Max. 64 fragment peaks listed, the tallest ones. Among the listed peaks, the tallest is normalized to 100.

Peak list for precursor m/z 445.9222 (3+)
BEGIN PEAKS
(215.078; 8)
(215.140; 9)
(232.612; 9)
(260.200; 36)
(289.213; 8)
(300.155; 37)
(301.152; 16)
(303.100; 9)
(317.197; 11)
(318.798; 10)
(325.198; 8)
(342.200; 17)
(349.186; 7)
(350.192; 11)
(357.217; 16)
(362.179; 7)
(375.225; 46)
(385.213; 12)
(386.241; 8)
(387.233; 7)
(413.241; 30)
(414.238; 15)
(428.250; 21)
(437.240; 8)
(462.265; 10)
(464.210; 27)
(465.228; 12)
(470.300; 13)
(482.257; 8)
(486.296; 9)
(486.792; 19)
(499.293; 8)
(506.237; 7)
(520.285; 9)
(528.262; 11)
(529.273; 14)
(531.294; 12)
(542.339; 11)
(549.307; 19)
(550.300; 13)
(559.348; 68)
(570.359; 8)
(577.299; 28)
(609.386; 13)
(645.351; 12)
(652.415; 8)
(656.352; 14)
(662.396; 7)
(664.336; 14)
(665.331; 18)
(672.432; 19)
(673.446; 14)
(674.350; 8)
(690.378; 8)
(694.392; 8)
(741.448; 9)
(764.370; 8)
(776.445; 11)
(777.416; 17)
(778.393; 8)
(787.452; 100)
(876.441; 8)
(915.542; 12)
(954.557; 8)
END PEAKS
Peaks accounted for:
  260.200 y2
  375.225 y3
  559.348 y5
  672.432 y6
  787.452 y7
  915.542 y8
  486.792 y9++
  549.307 b5
  664.336 b6
  777.416 b7
  357.217 y3-H2O
  428.250 y4-H2O
  954.557 y9-H2O
  531.294 b5-H2O
  437.240 b8-NH3++
  300.155 int IAD
  301.152 int GKD
  349.186 int YGK
  413.241 int DLIA
  414.238 int GKDL
  470.300 int KDLI
Peptide call: SLYGKDLIADLK
How sure: confident, 99%
Molecular formula: C61H102N14O19; Precursor error: +0.2 ppm; Intensity explained: 53%; Backbone bonds with an ion: 7 of 11; Protein match: Annexin A6 (ANXA6, P08133); Protein's organism: Homo sapiens; Order not fixed by the main ion series: S1-Y3, I8-A9, L11-K12

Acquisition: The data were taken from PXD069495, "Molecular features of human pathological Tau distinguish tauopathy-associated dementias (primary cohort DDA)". Sample source (organism): Homo sapiens. The sample: material: cerebral cortex; clinical group: Alzheimer disease; extract: sarkosyl-insoluble fraction. Proteins were cut into peptides with trypsin. MS used: timsTOF Pro.